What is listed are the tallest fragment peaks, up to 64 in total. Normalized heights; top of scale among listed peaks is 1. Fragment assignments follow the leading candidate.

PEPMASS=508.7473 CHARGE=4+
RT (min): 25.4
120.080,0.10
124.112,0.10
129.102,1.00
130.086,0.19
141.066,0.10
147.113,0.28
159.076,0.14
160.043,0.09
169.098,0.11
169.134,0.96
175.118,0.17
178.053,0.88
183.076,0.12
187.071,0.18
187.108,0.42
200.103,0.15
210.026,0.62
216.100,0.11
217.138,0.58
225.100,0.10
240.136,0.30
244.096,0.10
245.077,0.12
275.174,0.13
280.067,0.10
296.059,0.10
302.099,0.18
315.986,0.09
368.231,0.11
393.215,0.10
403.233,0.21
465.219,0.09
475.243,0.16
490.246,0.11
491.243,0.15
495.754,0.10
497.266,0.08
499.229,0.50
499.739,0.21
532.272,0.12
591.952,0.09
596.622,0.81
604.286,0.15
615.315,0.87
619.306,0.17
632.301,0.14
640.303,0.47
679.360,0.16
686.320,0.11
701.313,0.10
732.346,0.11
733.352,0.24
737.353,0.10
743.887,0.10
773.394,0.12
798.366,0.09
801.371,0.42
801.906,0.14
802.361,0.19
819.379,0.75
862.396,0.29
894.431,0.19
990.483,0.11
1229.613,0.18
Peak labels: 129.102 is y1-H2O, 130.086 is y1-NH3, 147.113 is y1, 200.103 is int. AGA, 217.138 is a2, 240.136 is int. PAA, 275.174 is y3, 302.099 is int. GED, 368.231 is int. KPAA, 403.233 is y5, 495.754 is y10 2+, 532.272 is y6, 596.622 is y18 3+, 615.315 is y13 2+, 619.306 is y7, 640.303 is y19 3+, 679.360 is y14 2+, 733.352 is y8, 743.887 is y15 2+, 862.396 is y9, 894.431 is y18 2+, 990.483 is y10, 1229.613 is y13
Peptide: LMGEDEKPAAKENSEGAGAK
Confidence: 99%
Modifications: none
Chemical formula: C83H138N24O33S
Mass error: +1.1 ppm
Intensity explained: 44%
Bond coverage: 13 of 19
Protein: Prefoldin subunit 2 (PFDN2, Q9UHV9)
Precursor neutral mass: 2030.960 Da
Order not fixed by the main ion series: G3-D5, P8-A10, G16-A17, G18-A19

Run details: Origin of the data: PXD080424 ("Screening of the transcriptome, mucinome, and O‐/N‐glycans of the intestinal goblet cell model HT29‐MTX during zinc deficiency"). The sample comes from Homo sapiens. Enzyme: trypsin. Which instrument and fragmentation? Orbitrap Eclipse and HCD.